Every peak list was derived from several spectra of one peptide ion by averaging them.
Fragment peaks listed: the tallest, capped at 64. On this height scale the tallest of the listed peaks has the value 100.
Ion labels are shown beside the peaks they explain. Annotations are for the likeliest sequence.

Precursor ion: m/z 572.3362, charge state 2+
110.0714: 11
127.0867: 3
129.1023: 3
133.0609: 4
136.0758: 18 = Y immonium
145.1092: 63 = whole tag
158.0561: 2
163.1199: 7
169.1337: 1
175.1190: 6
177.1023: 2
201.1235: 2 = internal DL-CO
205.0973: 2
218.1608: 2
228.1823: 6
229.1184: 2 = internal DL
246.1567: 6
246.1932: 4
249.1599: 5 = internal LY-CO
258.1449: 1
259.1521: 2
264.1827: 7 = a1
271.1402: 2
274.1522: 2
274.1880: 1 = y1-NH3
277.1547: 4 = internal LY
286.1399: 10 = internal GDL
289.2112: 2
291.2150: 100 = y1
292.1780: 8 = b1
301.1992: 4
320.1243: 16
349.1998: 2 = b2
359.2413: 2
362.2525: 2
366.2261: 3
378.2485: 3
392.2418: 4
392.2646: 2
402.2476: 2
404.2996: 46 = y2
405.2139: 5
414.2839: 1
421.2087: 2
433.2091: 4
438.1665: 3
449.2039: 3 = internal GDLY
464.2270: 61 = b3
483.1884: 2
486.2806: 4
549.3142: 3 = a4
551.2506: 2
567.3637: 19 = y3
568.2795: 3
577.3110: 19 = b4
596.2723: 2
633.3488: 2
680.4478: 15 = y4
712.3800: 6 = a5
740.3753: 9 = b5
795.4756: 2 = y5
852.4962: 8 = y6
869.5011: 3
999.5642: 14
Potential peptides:
#1 [iTRAQ4plex]-FGDLYIK[iTRAQ4plex] - 98%
Molecular formula: C50[13C]6H86N10[15N]2O13 | Explained intensity: 73% | Residues the ladder does not order: none

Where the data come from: Organism(s): Plasmodium falciparum. Frag. method: HCD.